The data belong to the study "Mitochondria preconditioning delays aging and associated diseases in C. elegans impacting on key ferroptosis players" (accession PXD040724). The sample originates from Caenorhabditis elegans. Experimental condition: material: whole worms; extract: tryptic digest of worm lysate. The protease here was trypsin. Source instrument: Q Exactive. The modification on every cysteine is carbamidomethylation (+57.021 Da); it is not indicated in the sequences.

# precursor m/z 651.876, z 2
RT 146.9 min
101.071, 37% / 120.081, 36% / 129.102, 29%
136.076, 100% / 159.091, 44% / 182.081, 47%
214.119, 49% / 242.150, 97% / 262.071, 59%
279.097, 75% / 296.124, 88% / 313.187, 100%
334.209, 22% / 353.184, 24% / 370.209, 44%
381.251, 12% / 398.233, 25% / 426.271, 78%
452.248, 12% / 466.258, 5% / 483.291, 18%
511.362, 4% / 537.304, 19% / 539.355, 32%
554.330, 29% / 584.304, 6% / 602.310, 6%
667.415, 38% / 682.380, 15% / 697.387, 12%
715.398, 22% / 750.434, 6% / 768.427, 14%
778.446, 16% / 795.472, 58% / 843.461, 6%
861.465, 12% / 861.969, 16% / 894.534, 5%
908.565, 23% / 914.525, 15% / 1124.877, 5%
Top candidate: IQAIIQQIVNY, probability 99%
Elemental formula: C60H99N15O17
Share of listed intensity explained: 65%
Cleavages seen: 8 of 10
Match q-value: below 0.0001
Protein match: Fatty-acid and retinol-binding protein 1 (far-6, Q9XUB7)
Species: Caenorhabditis elegans
Marked peaks: y1 +Y (182.081), y2 +N (296.124), b2 +IQ (242.150), b3 +A (313.187), b4 +I (426.271), b5 +I (539.355), b6 +Q (667.415), b7 +Q (795.472), y2-NH3 (279.097), b7-NH3 (778.446), a5 (511.362), int. VN (214.119), int. IQQ (370.209), int. IIQQ (483.291), immonium Q (101.071), immonium Y (136.076)